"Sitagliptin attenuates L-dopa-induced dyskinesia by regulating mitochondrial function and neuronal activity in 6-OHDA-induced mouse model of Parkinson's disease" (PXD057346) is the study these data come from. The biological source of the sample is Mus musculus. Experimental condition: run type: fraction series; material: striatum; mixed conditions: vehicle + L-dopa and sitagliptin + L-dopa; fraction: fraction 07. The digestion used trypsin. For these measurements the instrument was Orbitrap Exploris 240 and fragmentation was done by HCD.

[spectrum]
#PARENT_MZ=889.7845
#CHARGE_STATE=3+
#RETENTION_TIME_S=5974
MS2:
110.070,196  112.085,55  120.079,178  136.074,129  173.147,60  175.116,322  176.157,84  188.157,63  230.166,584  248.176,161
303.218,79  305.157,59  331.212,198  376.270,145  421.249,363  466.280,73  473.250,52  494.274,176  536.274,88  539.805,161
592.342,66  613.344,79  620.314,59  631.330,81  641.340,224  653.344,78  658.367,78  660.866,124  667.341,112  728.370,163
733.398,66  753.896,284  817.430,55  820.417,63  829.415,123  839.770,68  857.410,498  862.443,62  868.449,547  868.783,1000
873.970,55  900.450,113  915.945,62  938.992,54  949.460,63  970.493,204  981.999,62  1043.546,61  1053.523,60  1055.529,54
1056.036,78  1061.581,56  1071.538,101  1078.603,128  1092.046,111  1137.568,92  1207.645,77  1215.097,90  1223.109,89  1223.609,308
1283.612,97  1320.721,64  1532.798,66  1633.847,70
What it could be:
#1 (+229.16)-TYFSELTM(+15.99)ELEGK(+229.16)QDVFR: 0.99
Modifications: a TMT 6/10/11-plex tag on the N-terminus, oxidation on M8 and a TMT 6/10/11-plex tag on K13 | Molecular formula: C114[13C]8H189N25[15N]2O37S | Calculated monoisotopic mass: 2666.3667 Da | Precursor error: -13.1 ppm | Intensity explained: 68% | Backbone bonds with an ion: 13 of 17 | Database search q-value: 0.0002 | Protein: Microtubule-actin cross-linking factor 1, isoforms 1/2/3/4 (Macf1, Q9QXZ0) | Residues: 720-737 | Organism: Mus musculus
What each peak is:
y(1) +R 175.12
y(3) +VF 421.25
y(4) +D 536.27
y(7) +GK(+229.16)Q 1078.60
y(7) 2+ 539.81
y(8) +E 1207.65
y(9) +L 1320.72
y(9) 2+ 660.87
b(1) +(+229.16)-T 331.21
b(2) +Y 494.27
b(3) +F 641.34
b(4) +S 728.37
b(5) +E 857.41
b(6) +L 970.49
b(7) +T 1071.54
y(2)-NH3 305.16
y(7)-NH3 1061.58
y(11)-CH4SO 1532.80
y(12)-CH4SO 1633.85
b(7)-H2O 1053.52
b(9)-CH4SO 1283.61
a(1) 303.22
a(2) 466.28
a(3) 613.34
a(5) 829.42
a(7) 1043.55
parent-CH4SO 3+ 868.45
internal-GK(+229.16)QD 658.37
Imm-R-NH3 112.09
Imm-F 120.08
Imm-Y 136.07
whole tag 230.17
parent-CH4SO 3+ 13C 868.78